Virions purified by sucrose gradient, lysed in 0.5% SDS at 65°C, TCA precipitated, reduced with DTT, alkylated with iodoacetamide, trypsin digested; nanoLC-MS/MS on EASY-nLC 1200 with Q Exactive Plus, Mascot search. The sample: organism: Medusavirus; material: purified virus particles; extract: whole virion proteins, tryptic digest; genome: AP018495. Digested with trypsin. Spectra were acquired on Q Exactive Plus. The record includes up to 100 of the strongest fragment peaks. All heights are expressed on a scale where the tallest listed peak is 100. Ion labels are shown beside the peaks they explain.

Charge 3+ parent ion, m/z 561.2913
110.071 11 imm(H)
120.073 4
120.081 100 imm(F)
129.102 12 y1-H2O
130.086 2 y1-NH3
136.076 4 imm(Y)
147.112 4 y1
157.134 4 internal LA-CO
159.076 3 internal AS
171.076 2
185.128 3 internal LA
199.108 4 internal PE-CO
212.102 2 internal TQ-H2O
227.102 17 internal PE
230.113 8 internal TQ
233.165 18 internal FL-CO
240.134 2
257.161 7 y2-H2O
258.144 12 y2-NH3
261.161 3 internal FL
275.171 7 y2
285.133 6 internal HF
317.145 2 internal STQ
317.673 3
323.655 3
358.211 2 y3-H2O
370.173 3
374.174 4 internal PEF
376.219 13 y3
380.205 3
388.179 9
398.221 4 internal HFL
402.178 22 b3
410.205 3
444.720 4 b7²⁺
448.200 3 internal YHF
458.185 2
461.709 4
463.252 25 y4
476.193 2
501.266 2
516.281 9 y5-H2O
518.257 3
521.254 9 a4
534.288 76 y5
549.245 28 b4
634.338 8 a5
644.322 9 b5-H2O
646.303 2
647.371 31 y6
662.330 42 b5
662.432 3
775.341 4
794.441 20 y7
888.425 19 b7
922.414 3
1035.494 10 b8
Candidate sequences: {"TYHFLPEFLASTQK": "99%"}
Mods: none; Precursor error: +0.5 ppm; Share of listed intensity explained: 91%; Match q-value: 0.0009; Precursor neutral mass: 1680.852 Da; Residues whose order the peaks leave open: T1-H3, P6-E7